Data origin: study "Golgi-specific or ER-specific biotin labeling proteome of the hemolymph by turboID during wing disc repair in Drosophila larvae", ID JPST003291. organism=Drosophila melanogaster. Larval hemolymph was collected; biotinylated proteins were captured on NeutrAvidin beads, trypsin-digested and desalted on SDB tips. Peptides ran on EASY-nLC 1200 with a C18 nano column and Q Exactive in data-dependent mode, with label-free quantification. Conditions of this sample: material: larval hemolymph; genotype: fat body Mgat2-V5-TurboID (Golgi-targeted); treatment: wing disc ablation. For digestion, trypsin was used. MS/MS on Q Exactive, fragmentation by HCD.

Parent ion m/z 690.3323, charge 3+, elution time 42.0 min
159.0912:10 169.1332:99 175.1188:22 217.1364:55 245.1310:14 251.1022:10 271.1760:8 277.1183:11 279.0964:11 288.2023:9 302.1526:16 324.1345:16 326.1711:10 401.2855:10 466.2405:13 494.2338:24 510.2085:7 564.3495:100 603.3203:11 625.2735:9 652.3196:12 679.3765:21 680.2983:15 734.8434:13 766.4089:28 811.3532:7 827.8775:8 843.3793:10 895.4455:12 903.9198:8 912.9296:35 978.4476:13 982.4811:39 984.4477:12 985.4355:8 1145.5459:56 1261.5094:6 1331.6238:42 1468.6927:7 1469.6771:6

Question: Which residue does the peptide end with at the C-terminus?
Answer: Arginine [R].

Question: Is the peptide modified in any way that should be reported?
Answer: Modified: yes (deamidation on N13).

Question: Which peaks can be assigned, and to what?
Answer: 159.0912 [immonium W], 175.1188 [y1], 217.1364 [a2], 245.1310 [b2], 251.1022 [int. YS], 271.1760 [y2-NH3], 279.0964 [int. N(deam)Y], 288.2023 [y2], 302.1526 [b3], 401.2855 [y3], 510.2085 [int. GEHW], 564.3495 [y4], 679.3765 [y5], 734.8434 [y11²⁺], 766.4089 [y6], 827.8775 [y13²⁺], 895.4455 [y7], 903.9198 [y15-H2O²⁺], 912.9296 [y15²⁺], 978.4476 [y16²⁺], 982.4811 [y8], 1145.5459 [y9], 1331.6238 [y10], 1468.6927 [y11]

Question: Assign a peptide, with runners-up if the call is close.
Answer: LMGLGEHWYSESN(deam)YILR
Confidence: 99%